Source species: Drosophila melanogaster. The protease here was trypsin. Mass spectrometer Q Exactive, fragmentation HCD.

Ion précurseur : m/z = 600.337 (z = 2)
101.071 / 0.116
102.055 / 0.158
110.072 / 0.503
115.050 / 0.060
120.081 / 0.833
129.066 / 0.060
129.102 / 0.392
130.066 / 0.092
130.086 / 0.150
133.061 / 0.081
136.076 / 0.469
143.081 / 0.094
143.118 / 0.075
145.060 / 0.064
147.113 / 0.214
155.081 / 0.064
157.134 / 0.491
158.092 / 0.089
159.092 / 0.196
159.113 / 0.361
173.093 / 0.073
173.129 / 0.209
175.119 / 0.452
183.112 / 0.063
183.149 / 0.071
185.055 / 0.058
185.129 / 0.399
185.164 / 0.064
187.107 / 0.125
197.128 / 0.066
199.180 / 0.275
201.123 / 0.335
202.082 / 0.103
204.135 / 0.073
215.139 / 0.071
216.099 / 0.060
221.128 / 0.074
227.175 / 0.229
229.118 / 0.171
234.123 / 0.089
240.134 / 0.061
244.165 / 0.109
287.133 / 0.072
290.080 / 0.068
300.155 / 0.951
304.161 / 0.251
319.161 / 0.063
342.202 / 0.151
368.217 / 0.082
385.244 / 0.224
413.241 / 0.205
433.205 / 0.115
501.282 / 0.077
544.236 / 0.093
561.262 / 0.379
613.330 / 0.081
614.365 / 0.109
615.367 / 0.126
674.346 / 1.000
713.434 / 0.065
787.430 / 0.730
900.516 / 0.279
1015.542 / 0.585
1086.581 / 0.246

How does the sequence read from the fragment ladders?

A neutral mass of 1198.659 Da follows from the precursor at m/z 600.337 with charge 2+.

Reading the y ions from the C-terminus, with water plus a proton (19.018) as the start:
y1 175.119: +156.101 = R
y2 304.161: +129.042 = E
y3 433.205: +129.044 = E
y4 561.262: +128.057 = Q
y5 674.346: +113.084 = L/I
y6 787.430: +113.084 = L/I
y7 900.516: +113.086 = L/I
y8 1015.542: +115.026 = D
y9 1086.581: +71.039 = A
Remainder from the last y ion to MH+: 113.09 = L/I

The b series is read from the N-terminus and starts from a proton (1.007):
b2 185.129: +184.122 = possibly A + L/I
b3 300.155: +115.026 = D
b4 413.241: +113.086 = L/I

LADLLLQEER, calculated mass 1198.656 Da, is the peptide that was matched. Caveat: nothing in these steps tells L from I.

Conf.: high
Fragment matches:
immonium Q: 101.071
immonium E: 102.055
a2: 157.134
y1-NH3: 158.092
y1: 175.119
b2: 185.129
internal-LL-CO: 199.180
internal-DL-CO: 201.123
internal-LL: 227.175
internal-DL: 229.118
y2-NH3: 287.133
b3: 300.155
y2: 304.161
internal-DLL: 342.202
a4: 385.244
b4: 413.241
y3: 433.205
y4-NH3: 544.236
y4: 561.262
y5: 674.346
y6: 787.430
y7: 900.516
y8: 1015.542
y9: 1086.581